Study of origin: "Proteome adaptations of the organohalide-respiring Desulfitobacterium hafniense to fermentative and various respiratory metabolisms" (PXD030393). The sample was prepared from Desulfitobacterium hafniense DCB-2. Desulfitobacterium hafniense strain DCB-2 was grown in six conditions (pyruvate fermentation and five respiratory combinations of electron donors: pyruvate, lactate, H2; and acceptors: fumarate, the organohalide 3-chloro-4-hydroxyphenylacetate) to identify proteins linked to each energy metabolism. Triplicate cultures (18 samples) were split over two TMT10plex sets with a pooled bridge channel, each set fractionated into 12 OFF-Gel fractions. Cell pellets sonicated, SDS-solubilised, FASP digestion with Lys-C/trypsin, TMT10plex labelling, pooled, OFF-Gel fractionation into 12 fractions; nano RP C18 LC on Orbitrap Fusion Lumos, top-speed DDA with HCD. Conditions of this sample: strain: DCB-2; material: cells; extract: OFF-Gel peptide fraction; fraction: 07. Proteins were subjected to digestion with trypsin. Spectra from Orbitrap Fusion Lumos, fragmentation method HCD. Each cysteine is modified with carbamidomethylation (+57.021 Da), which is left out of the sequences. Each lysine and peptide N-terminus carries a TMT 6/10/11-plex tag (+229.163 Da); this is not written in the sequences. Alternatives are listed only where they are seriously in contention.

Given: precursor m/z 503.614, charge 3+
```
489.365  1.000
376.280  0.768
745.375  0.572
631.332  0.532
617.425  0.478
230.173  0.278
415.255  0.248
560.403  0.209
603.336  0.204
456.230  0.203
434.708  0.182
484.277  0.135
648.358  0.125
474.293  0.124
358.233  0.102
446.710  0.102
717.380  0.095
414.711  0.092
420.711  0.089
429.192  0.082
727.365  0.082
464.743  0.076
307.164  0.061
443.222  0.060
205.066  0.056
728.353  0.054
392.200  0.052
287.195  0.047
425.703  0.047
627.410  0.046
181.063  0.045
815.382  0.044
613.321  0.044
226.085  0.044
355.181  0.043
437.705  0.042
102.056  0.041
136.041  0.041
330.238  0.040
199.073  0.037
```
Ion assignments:
  102.056 immonium E
  205.066 int. M(+15.99)G
  230.173 intact tag
  287.195 b1
  330.238 a2
  358.233 b2
  376.280 y1
  415.255 b3
  484.277 b4-18
  489.365 y2
  560.403 y3
  603.336 a5
  613.321 b5-18
  617.425 y4
  631.332 b5
  717.380 a6
  727.365 b6-18
  728.353 b6-17
  745.375 b6
Leading candidate: GAGSENM(+15.99)GALK
Confidence: 0.99
Modifications: oxidation on M7 | Monoisotopic mass: 1507.8070 Da | Explained intensity: 75% | Organism: Desulfitobacterium hafniense | Stretches of unproven order: S4-E5